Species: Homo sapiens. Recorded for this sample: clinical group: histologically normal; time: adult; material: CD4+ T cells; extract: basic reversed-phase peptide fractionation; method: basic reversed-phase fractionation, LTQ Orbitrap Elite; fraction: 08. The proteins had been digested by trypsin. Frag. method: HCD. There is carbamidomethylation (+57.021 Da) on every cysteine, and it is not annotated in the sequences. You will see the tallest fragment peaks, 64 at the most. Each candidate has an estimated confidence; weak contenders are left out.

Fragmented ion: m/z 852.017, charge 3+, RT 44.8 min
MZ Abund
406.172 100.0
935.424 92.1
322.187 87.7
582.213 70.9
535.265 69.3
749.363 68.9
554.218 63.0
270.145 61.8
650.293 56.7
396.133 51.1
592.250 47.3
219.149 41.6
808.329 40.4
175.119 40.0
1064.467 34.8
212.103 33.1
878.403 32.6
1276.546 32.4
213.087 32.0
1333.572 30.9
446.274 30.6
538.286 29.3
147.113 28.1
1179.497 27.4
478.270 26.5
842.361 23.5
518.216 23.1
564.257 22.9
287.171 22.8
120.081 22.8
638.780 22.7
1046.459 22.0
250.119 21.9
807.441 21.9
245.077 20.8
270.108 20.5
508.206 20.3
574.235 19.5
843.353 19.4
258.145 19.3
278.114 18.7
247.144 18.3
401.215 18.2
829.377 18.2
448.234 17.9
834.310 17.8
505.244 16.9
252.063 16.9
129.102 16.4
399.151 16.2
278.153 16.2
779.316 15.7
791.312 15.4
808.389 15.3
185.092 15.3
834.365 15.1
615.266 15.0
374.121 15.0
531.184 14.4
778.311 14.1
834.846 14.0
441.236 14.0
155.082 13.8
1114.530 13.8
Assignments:
mz,ion
935.424,y8
535.265,y4
749.363,y6
650.293,y5
219.149,a2
175.119,y1
1064.467,y9
878.403,y7
1276.546,y11
1333.572,y12
1179.497,y10
120.081,imm F
638.780,y11^2+
1046.459,y9-18
270.108,GPD internal
247.144,b2
448.234,y3
399.151,GPDE internal
374.121,DEE internal
Potential peptides:
1. FVDEEDGGDGQAGPDEGEVDSCLR at M+1 [90%]
PTMs: only the fixed ones; Elemental formula: C102H153N29O46S; Share of listed intensity explained: 35%; Protein: Actin-related protein 2/3 complex subunit 5 (ARPC5, O15511); Location: 24-47; Taxon: Homo sapiens; Order not fixed by the main ion series: F1-V2, D3-A12, C22-L23